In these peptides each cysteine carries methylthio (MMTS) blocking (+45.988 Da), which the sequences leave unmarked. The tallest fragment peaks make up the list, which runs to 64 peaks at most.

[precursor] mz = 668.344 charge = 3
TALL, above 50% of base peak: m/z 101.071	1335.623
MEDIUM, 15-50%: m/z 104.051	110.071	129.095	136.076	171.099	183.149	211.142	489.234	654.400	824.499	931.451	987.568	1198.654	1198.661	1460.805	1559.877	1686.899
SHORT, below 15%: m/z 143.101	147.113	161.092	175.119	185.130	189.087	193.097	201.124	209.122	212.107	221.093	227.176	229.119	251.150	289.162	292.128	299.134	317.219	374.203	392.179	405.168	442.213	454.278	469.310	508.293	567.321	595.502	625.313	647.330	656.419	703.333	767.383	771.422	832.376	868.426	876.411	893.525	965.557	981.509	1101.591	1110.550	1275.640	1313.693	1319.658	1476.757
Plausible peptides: {"TSQPLYDPNYGISIHAVK": "very high"}
Monoisotopic mass: 2002.0160 Da
Share of listed intensity explained: 38%
Bond coverage: 12 of 17
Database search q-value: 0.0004
Precursor neutral mass: 2002.010 Da
Matched peaks:
Imm-Q 101.071
Imm-H 110.071
Imm-Y 136.076
y1 147.113
a2 161.092
b2 189.087
b3-H2O 299.134
y3 317.219
internal LYD 392.179
y4 454.278
internal PLYD 489.234
y6 654.400
y8 824.499
y9 987.568
y10 1101.591
y11 1198.654
y12 1313.693
y13 1476.757
y15 1686.899

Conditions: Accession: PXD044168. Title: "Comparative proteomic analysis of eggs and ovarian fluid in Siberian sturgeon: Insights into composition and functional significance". Species: Acipenser baerii. The enzyme used for digestion was trypsin. Analysis was carried out on Orbitrap Exploris 480.